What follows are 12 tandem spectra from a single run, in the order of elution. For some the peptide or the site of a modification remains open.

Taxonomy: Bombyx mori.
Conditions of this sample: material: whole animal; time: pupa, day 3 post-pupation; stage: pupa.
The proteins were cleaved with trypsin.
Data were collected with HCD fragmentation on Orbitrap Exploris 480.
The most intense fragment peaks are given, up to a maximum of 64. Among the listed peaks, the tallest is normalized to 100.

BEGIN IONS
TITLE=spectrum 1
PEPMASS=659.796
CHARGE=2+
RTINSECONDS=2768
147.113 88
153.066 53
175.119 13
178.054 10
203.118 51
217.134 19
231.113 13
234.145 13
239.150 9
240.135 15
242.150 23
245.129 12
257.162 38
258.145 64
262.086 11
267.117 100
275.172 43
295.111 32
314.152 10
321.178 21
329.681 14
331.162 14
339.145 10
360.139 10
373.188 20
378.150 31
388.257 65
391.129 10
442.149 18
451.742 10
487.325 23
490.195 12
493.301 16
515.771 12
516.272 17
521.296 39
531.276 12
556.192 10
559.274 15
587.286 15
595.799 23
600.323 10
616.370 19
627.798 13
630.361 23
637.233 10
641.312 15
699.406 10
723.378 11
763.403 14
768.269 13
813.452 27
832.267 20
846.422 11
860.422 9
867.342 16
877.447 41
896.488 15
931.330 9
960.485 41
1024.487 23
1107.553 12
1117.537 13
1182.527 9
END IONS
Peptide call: MFM(diox)NM(ox)EVLQK
Conf.: very likely, 90%
Assigned peaks: 147.11 = y1, 257.16 = y2-H2O, 258.15 = y2-NH3, 275.17 = y2, 388.26 = y3, 391.13 = int(NM(ox)E), 442.15 = b3, 487.33 = y4, 490.20 = int(NM(ox)EV), 556.19 = b4, 616.37 = y5, 627.80 = precursor-CH4SO++, 699.41 = y6-CH4SO, 763.40 = y6, 768.27 = b6-CH4SO, 813.45 = y7-CH4SO, 832.27 = b6, 860.42 = y7-NH3, 867.34 = b7-CH4SO, 877.45 = y7, 931.33 = b7

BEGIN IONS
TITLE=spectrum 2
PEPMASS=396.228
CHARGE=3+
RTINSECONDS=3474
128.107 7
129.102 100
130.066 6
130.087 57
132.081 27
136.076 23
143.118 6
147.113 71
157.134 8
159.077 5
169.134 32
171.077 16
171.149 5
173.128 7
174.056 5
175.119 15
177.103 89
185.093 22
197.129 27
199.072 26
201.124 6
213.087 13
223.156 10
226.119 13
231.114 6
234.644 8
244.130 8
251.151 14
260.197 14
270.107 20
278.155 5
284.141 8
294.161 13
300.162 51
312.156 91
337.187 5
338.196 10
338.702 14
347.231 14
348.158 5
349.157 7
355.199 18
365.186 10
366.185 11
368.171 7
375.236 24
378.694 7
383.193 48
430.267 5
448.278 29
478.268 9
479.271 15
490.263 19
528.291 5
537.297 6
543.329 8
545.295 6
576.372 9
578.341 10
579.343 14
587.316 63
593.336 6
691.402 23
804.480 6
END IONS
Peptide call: (+26)-LGDAIDKTSLK
Conf.: very likely, 85%
Assigned peaks: 129.10 = y1-H2O, 130.09 = y1-NH3, 147.11 = y1, 169.13 = a2, 197.13 = b2, 260.20 = y2, 312.16 = b3, 347.23 = y3, 355.20 = a4, 365.19 = b4-H2O, 383.19 = b4, 430.27 = y4-H2O, 448.28 = y4, 478.27 = b5-H2O, 576.37 = y5, 691.40 = y6, 804.48 = y7

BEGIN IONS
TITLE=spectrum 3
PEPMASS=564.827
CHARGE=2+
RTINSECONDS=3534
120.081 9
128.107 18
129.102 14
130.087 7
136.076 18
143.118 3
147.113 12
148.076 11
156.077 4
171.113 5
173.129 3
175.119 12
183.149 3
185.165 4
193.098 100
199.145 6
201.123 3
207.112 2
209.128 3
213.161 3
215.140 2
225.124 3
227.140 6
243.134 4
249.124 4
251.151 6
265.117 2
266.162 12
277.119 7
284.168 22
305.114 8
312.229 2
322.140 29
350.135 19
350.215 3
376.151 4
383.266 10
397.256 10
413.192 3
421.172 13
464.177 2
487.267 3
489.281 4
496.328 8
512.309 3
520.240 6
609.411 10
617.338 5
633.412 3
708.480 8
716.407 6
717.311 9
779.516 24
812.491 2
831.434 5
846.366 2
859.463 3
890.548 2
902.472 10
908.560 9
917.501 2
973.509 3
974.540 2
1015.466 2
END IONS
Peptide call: (cam)-YEAVIVIHK
Conf.: very likely, 90%
Assigned peaks: 129.10 = y1-H2O, 130.09 = y1-NH3, 136.08 = immonium Y, 143.12 = int(AV-CO), 147.11 = y1, 171.11 = int(AV), 185.17 = int(VI-CO), 193.10 = a1, 213.16 = int(VI), 251.15 = int(IH), 266.16 = y2-H2O, 312.23 = int(VIV), 322.14 = a2, 350.14 = b2, 383.27 = int(AVIV), 397.26 = y3, 421.17 = b3, 496.33 = y4, 520.24 = b4, 609.41 = y5, 708.48 = y6, 779.52 = y7, 890.55 = y8-H2O, 908.56 = y8

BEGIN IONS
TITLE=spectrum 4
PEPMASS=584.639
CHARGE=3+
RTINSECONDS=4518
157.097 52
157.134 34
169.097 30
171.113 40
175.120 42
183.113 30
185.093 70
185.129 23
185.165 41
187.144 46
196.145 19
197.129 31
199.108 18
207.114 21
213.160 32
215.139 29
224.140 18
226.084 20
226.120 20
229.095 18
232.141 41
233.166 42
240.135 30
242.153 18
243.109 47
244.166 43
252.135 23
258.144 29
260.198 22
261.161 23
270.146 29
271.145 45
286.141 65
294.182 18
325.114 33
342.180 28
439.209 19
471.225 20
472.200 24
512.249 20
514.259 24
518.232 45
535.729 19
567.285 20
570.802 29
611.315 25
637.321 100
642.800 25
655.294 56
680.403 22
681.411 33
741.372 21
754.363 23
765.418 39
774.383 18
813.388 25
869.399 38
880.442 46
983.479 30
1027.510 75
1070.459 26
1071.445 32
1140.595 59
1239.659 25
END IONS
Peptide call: (carb)-LNNQVLFDKPTYEK
Conf.: very likely, 85%
Assigned peaks: 157.10 = b1, 258.14 = y2-H2O, 342.18 = int(NQV), 514.26 = y8++, 570.80 = y9++, 637.32 = y5, 765.42 = y6, 880.44 = y7, 1027.51 = y8, 1140.60 = y9, 1239.66 = y10

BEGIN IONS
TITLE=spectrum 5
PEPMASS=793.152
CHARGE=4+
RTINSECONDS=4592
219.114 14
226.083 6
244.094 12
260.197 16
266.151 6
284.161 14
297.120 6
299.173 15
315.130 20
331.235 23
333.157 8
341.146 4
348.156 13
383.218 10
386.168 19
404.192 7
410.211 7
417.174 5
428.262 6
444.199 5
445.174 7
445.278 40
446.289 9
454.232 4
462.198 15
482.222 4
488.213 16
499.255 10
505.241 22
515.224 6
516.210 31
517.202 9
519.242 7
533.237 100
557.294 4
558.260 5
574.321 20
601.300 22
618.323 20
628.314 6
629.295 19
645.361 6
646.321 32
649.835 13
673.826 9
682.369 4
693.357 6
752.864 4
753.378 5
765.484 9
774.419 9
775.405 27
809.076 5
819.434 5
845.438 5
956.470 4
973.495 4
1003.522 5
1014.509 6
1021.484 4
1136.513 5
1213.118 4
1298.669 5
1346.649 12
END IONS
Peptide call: ITSLNESPSVHGIIVQM(ox)PLDSDHAIDAHR at M+1
Conf.: likely, 80%
Assigned peaks: 284.16 = b3-H2O, 383.22 = y3, 410.21 = y7++, 673.83 = y12++, 682.37 = y6, 774.42 = b15++, 819.43 = y7, 956.47 = y26+++, 1021.48 = y9, 1136.51 = y10, 1346.65 = y12

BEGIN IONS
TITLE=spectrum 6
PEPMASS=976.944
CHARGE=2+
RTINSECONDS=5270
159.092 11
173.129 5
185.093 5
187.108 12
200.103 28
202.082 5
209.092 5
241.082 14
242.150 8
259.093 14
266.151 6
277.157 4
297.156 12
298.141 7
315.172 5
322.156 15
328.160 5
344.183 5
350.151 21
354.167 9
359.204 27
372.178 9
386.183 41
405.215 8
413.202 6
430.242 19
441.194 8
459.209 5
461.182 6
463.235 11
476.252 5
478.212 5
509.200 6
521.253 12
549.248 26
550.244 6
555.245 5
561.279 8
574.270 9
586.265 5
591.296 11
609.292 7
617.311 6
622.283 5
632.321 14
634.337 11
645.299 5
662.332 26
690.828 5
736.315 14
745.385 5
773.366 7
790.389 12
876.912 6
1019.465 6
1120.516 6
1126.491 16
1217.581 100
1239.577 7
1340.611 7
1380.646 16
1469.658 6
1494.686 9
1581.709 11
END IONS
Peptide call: (ac)-DTLSNYPTC(cam)NIAMAPSR
Conf.: likely, 80%
Assigned peaks: 185.09 = int(PS), 202.08 = int(SN), 241.08 = b2-H2O, 259.09 = b2, 344.18 = a3, 354.17 = b3-H2O, 359.20 = y3, 372.18 = b3, 430.24 = y4, 441.19 = b4-H2O, 459.21 = b4, 555.25 = b5-H2O, 561.28 = y5, 586.27 = int(PTC(cam)NI), 609.29 = y11++, 632.32 = y6, 690.83 = y12++, 736.32 = b6, 1019.47 = y9, 1120.52 = y10, 1217.58 = y11, 1380.65 = y12, 1494.69 = y13, 1581.71 = y14

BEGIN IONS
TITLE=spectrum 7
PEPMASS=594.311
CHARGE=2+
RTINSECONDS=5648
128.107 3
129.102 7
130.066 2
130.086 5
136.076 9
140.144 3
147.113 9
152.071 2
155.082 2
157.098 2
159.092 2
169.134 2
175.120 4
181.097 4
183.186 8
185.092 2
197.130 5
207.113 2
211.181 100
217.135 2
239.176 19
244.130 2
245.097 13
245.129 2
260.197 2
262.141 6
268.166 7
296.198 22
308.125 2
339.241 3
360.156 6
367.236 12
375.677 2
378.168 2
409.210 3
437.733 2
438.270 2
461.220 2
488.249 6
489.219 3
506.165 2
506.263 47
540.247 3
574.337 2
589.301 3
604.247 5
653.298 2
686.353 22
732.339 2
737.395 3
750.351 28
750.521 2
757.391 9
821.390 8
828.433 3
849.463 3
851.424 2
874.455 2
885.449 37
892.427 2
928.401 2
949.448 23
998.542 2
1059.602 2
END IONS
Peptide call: (+26)-VLGAAPM(ox)PFDK
Conf.: very likely, 90%
Assigned peaks: 129.10 = y1-H2O, 130.09 = y1-NH3, 147.11 = y1, 211.18 = a2, 217.14 = int(PF-CO), 239.18 = b2, 244.13 = y2-H2O, 245.10 = int(PM(ox)), 245.13 = int(PF), 262.14 = y2, 296.20 = b3, 339.24 = a4, 360.16 = int(PFD), 367.24 = b4, 375.68 = y6++, 409.21 = y3, 438.27 = b5, 488.25 = y4-H2O, 489.22 = int(PM(ox)PF), 506.26 = y4, 589.30 = y5-CH4SO, 604.25 = int(PM(ox)PFD), 653.30 = y5, 686.35 = y6-CH4SO, 732.34 = y6-H2O, 750.35 = y6, 757.39 = y7-CH4SO, 821.39 = y7, 828.43 = y8-CH4SO, 885.45 = y9-CH4SO, 892.43 = y8, 949.45 = y9

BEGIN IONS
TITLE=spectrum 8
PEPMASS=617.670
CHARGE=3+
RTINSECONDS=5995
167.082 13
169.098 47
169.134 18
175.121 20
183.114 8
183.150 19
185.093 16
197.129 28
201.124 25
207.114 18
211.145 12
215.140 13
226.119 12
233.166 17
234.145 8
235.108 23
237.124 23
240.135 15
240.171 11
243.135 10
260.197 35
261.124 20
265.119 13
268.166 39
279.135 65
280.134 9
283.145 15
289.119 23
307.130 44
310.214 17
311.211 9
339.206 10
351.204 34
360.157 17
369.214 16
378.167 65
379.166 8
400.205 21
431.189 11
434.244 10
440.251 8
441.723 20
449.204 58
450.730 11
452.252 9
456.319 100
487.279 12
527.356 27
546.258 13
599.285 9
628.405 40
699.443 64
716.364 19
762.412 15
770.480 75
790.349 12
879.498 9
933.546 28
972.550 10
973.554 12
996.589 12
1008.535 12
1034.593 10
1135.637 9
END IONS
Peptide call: (ac)-TYAAPAVTTYAATAPVLK
Conf.: very likely, 90%
Assigned peaks: 169.10 = int(AP), 169.13 = int(PV-CO), 183.11 = int(VT-H2O), 197.13 = int(PV), 201.12 = int(VT), 207.11 = int(YA-CO), 235.11 = int(YA), 237.12 = int(TY-CO), 240.14 = int(AAP), 260.20 = y2, 265.12 = int(TY), 268.17 = int(PAV), 279.14 = a2, 289.12 = b2-H2O, 307.13 = b2, 310.21 = int(PVL), 339.21 = int(APAV), 360.16 = b3-H2O, 369.21 = int(PAVT), 378.17 = b3, 431.19 = b4-H2O, 449.20 = b4, 456.32 = y4, 527.36 = y5, 546.26 = b5, 599.29 = b6-H2O, 628.41 = y6, 699.44 = y7, 716.36 = b7, 770.48 = y8, 933.55 = y9, 1034.59 = y10, 1135.64 = y11

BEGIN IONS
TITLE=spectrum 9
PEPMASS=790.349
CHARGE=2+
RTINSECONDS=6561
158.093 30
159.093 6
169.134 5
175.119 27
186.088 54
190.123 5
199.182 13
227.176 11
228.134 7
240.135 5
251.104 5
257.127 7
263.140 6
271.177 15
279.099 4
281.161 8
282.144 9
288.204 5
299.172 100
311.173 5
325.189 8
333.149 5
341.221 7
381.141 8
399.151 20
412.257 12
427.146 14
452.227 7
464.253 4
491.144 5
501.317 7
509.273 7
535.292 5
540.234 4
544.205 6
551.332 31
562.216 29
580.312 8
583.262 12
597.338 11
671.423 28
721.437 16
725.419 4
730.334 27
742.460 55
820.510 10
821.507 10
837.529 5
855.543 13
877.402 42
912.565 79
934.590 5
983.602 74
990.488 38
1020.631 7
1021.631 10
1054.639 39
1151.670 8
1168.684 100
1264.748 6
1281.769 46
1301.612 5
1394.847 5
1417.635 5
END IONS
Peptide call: YDN(-nh3)DVLFFMYNR
Conf.: likely, 70%
Assigned peaks: 158.09 = y1-NH3, 175.12 = y1, 251.10 = a2, 279.10 = b2, 452.23 = y3, 491.14 = b4, 583.26 = y4, 730.33 = y5, 877.40 = y6, 990.49 = y7, 1301.61 = y10

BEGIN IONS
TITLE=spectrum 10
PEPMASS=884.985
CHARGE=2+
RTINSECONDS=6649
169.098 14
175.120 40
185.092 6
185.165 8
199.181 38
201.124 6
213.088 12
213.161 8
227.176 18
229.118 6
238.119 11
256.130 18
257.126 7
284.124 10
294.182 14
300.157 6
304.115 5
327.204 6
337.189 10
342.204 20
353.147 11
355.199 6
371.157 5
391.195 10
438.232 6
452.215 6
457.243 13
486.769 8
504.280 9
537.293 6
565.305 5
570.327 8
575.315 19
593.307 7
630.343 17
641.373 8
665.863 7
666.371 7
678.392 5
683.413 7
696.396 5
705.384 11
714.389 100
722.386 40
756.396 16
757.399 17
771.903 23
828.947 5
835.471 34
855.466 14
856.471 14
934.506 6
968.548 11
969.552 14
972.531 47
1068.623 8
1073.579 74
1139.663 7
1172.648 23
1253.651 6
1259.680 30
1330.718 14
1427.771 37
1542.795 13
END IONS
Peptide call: LLDPASVTHLFALTDR
Conf.: likely, 75%
Assigned peaks: 169.10 = int(PA), 175.12 = y1, 185.09 = int(DP-CO), 199.18 = a2, 201.12 = int(VT), 213.09 = int(DP), 227.18 = b2, 229.12 = int(LD), 238.12 = int(PAS-H2O), 256.13 = int(PAS), 284.12 = int(DPA), 342.20 = b3, 355.20 = int(PASV), 371.16 = int(DPAS), 391.20 = y3, 486.77 = y8++, 504.28 = y4, 537.29 = y9++, 575.32 = y5, 593.31 = int(PASVTH), 630.34 = y11++, 665.86 = y12++, 666.37 = y12++ isotope, 678.39 = b7-H2O, 696.40 = b7, 705.38 = y13-H2O++, 714.39 = y13++, 722.39 = y6, 771.90 = y14++, 835.47 = y7, 934.51 = b9, 972.53 = y8, 1073.58 = y9, 1172.65 = y10, 1259.68 = y11, 1330.72 = y12, 1427.77 = y13, 1542.80 = y14

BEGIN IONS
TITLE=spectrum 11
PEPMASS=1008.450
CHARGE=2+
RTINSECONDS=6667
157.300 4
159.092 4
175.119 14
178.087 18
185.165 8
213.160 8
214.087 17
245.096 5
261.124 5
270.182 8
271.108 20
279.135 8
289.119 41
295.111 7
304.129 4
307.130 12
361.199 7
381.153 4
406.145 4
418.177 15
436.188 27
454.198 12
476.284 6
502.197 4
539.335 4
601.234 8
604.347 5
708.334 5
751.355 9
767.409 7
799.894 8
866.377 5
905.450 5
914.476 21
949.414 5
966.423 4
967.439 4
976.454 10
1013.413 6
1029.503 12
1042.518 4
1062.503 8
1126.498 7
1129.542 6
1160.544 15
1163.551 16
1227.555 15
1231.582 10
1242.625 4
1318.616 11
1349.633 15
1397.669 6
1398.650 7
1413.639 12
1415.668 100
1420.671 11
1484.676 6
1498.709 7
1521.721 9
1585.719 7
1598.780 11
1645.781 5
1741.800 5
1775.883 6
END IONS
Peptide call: (ac)-YTFM(ox)PSAMDFYQTSLR
Conf.: very likely, 85%
Assigned peaks: 175.12 = y1, 178.09 = a1, 245.10 = int(M(ox)P), 279.14 = a2, 289.12 = b2-H2O, 295.11 = int(FM(ox)), 307.13 = b2, 436.19 = b3-H2O, 454.20 = b3, 476.28 = y4, 502.20 = int(PSAMD), 601.23 = b4, 604.35 = y5, 708.33 = y12++, 767.41 = y6, 914.48 = y7, 976.45 = precursor-CH4SO++, 1029.50 = y8, 1160.54 = y9, 1231.58 = y10, 1318.62 = y11, 1398.65 = y12-NH3, 1415.67 = y12, 1498.71 = y13-CH4SO, 1645.78 = y14-CH4SO

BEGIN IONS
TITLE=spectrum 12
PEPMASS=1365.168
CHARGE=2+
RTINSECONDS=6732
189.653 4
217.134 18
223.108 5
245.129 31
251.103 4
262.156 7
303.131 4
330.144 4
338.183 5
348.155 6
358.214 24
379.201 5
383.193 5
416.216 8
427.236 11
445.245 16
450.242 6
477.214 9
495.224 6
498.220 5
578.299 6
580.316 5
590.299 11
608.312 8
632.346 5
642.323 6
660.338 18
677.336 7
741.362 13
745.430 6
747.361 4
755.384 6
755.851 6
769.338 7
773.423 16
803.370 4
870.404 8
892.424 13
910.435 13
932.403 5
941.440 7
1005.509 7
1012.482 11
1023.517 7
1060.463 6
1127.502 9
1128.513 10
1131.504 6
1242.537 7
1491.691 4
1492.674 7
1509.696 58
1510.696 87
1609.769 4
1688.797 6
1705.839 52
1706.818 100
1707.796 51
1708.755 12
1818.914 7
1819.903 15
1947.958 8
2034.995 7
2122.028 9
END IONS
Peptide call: SYPFLSSGALPVPGIDDAAEYQATMK at M+1
Conf.: near certain, 99%
Assigned peaks: 223.11 = a2, 251.10 = b2, 303.13 = int(SSGA), 330.14 = b3-H2O, 348.16 = b3, 358.21 = int(PFL), 379.20 = y3, 383.19 = int(PGID), 445.25 = int(PFLS), 450.24 = y4, 477.21 = b4-H2O, 495.22 = b4, 498.22 = int(PGIDD), 578.30 = y5, 580.32 = a5, 590.30 = b5-H2O, 608.31 = b5, 677.34 = b6-H2O, 741.36 = y6, 870.40 = y7, 892.42 = b9-H2O, 910.44 = b9, 941.44 = y8, 1005.51 = b10-H2O, 1012.48 = y9, 1023.52 = b10, 1127.50 = y10, 1128.51 = y10 isotope, 1242.54 = y11, 1491.69 = y14-H2O, 1492.67 = y14-NH3, 1509.70 = y14, 1510.70 = y14 isotope, 1688.80 = y16-NH3, 1818.91 = y17, 1819.90 = y17 isotope